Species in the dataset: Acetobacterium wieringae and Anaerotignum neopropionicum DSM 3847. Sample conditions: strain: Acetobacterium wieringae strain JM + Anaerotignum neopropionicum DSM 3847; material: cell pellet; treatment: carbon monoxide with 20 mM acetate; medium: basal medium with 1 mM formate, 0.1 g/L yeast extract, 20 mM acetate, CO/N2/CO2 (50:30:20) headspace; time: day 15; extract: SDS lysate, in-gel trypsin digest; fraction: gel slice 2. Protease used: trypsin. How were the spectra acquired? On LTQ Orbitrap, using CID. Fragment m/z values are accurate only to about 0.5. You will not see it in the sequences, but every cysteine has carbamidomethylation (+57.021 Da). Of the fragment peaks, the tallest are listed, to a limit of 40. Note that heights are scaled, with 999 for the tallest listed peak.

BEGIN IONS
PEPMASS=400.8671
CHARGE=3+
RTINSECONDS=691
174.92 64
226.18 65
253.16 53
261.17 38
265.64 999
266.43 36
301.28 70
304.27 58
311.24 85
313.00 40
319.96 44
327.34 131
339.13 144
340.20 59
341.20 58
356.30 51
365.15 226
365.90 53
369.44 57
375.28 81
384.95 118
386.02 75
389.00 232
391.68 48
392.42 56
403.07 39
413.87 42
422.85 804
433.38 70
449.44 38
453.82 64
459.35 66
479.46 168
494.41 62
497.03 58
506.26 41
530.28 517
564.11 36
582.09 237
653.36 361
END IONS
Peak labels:
ion	m/z
y2+	304.27
y3+	433.38
y4+	530.28
y4++	265.64
y6++	365.15
y7++	422.85
y8++	479.46
b7++	384.95
b8++	449.44
b2-H2O+	226.18
b3-H2O+	339.13
b6-H2O+	653.36
b6-H2O++	327.34
Proposed sequence: ENIDKAPEER
Confidence: 99%
PTMs: none
Calculated mass: 1199.5782 Da
Precursor mass error: +1.0 ppm
Backbone bonds with an ion: 6 of 9
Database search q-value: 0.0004
Observed mass: 1199.579 Da